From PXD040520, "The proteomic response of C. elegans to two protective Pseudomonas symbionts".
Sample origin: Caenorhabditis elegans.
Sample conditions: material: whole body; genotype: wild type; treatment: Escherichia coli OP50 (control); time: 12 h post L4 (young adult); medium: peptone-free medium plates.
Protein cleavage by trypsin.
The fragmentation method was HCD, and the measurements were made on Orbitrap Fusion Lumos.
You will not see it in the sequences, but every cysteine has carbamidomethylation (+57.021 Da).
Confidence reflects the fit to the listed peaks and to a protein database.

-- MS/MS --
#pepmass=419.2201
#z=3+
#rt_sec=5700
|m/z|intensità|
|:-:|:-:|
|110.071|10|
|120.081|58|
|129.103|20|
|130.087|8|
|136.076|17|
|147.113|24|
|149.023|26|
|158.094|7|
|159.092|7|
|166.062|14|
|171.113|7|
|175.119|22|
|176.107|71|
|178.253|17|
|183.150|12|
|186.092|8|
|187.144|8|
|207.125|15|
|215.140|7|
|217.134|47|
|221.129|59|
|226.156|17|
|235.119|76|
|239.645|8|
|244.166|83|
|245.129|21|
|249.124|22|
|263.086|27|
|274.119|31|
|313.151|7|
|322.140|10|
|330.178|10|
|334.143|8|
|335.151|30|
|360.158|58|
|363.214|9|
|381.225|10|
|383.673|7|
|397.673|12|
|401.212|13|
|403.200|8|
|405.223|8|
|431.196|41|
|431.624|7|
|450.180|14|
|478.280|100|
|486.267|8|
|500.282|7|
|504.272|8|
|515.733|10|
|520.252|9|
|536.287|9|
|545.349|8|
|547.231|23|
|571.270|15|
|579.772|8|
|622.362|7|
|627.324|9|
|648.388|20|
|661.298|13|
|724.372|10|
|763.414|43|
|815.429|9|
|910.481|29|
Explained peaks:
* 478.280 = y4
* 244.166 = y2
* 221.129 = a2
* 360.158 = int(PFD)
* 120.081 = imm. F
* 763.414 = y7
* 431.196 = int(PFDA)
* 910.481 = y8
* 147.113 = y1
* 249.124 = b2
* 648.388 = y6
* 129.103 = y1-H2O
* 226.156 = y2-H2O
* 661.298 = b6-H2O
* 110.071 = imm. H
* 381.225 = y3
* 363.214 = y3-H2O
* 504.272 = y9++
* 130.087 = y1-NH3
* 239.645 = y4++
* 405.223 = int(AVPH)
* 334.143 = int(FDA)
First choice: FTPFDAVPHPK
Certainty: 99%
Other candidates: none found
Monoisotopic mass: 1254.6397 Da | Precursor error: -1.0 ppm | Intensity explained: 49% | Bond coverage: 8 of 10 | Source protein: Serine/threonine-protein phosphatase 5 (pph-5, Q9NES8) | Taxon: Caenorhabditis elegans | Order not shown by the fragments: F1-T2, A6-V7